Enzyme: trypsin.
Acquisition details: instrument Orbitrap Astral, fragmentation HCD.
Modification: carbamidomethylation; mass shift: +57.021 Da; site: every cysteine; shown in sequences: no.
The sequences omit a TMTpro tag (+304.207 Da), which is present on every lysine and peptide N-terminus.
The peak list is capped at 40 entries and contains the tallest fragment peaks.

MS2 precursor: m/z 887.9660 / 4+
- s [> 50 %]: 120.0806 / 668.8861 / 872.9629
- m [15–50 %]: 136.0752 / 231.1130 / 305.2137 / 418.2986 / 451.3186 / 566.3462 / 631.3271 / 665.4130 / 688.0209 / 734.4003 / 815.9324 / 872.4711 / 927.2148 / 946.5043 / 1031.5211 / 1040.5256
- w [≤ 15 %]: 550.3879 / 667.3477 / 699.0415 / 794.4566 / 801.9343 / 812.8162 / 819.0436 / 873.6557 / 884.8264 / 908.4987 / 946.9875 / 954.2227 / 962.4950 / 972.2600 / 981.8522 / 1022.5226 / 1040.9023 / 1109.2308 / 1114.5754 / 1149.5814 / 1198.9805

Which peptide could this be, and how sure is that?
IAPRPPNSAQMYNFTSFAMVLNEVDK, firm, 99%

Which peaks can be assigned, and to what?
ion	m/z
Imm-F	120.0806
Imm-Y	136.0752
tag ion	305.2137
b1	418.2986
y1	451.3186
y2	566.3462
y3	665.4130
b10++	668.8861
b11++	734.4003
y4	794.4566
b12++	815.9324
b13++	872.9629
y5	908.4987
b14++	946.5043
b16-H2O++	1031.5211
b16++	1040.5256
b18++	1149.5814

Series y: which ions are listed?
y1, y2, y3, y4 and y5.

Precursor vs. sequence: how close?
The error is -2.9 ppm, given a calculated m/z of 887.9686.

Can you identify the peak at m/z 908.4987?
The ion y5 accounts for m/z 908.4987: the last 5 residues (NEVDK), charge 1+.